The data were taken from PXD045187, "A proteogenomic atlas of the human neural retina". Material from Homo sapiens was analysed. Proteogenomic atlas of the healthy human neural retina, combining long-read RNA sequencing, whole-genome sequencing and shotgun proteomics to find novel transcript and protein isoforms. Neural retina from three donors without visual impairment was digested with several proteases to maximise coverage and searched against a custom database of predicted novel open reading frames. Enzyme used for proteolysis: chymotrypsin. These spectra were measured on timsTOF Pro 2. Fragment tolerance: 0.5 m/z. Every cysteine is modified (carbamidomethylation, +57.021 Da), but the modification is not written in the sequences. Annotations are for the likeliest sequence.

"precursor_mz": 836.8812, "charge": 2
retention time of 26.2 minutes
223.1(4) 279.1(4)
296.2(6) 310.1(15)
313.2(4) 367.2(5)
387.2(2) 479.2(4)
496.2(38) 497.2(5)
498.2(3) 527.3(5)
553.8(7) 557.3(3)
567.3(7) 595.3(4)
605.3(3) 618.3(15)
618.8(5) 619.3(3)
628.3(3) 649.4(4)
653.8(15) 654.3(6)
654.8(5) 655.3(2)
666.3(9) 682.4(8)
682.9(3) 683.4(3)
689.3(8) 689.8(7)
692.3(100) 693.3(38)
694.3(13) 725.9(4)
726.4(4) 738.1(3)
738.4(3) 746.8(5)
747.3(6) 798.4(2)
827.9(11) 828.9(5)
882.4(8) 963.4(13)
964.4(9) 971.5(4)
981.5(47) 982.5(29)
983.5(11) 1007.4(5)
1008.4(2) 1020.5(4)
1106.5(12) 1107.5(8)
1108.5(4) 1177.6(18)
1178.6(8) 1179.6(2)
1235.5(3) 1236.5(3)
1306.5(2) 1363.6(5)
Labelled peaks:
223.1 → y2 +GM(ox)
310.1 → y3 +S
496.2 → y4 +W
595.3 → y5 +V
692.3 → y6 +P
882.4 → b9
981.5 → b10 +V
1177.6 → b12 +PV
1363.6 → b13 +W
479.2 → y4-NH3
963.4 → b10-H2O
827.9 → prec-H2O^2
497.2 → y4+i
693.3 → y6+i
964.4 → b10-H2O+i
982.5 → b10+i
1178.6 → b12+i
Candidate sequences:
1. VLGEHGDSSVPVWSGM(ox), probability 90%
PTMs: oxidation on M16; Molecular formula: C72H109N19O25S; Bond coverage: 6 of 15; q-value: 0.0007; Protein match: L-lactate dehydrogenase A chain (LDHA, P00338); Location: 189-204; Protein's organism: Homo sapiens; Neutral mass: 1671.748 Da; Peptide ends: one end was not made by the enzyme; Order taken from the database: V1-S9, G15-M16